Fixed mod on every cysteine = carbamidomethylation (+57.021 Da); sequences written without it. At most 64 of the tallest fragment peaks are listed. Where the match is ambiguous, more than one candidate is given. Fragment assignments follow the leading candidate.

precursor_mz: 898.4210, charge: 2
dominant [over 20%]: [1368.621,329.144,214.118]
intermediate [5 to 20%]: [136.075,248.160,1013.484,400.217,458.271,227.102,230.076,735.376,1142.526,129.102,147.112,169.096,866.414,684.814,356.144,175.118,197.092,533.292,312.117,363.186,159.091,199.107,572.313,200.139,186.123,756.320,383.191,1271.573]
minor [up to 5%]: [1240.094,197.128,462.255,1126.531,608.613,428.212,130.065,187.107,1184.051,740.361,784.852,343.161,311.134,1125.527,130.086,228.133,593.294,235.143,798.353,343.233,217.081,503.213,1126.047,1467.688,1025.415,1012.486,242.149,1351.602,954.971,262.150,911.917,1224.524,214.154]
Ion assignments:
y1 +R 175.118
y2 +S 262.150
y4 +PV 458.271
y5 +N 572.313
y6 +Y 735.376
y7 +M 866.414
y8 +F 1013.484
y9 +E 1142.526
y10 +E 1271.573
y11 +P 1368.621
y11++ 684.814
y12 +V 1467.688
b2 +VN 214.118
b3 +D 329.144
b4 +V 428.212
b10 1224.524
y11-NH3 1351.602
b2-NH3 197.092
b3-H2O 311.134
b3-NH3 312.117
a2 186.123
a4 400.217
int. VS-H2O 169.096
int. VS 187.107
int. VP 197.128
int. PE-CO 199.107
int. PE 227.102
int. ND 230.076
int. PEE 356.144
int. PEEF 503.213
immonium Y 136.075
First choice: VNDVPEEFMYNPVSR (confidence 99%)
Modified residues: none
Theoretical neutral mass: 1794.8247 Da
Intensity explained: 73%
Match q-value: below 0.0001
From protein: SEC24 homolog A, COPII coat complex component (SEC24A, A0A671Y1X2)
Location: 522-536
Observed mass: 1794.827 Da
Residues whose order the peaks leave open: V1-N2, P12-V13

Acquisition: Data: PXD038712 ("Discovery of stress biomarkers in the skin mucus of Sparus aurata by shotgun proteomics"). Organism: Sparus aurata. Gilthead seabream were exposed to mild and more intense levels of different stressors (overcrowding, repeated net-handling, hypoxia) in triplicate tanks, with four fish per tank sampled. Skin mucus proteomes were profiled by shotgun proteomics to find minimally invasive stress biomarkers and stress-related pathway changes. Experimental condition: material: skin mucus; treatment: hypoxia. Enzymatic digestion was performed using trypsin. Acquisition instrument: Q Exactive.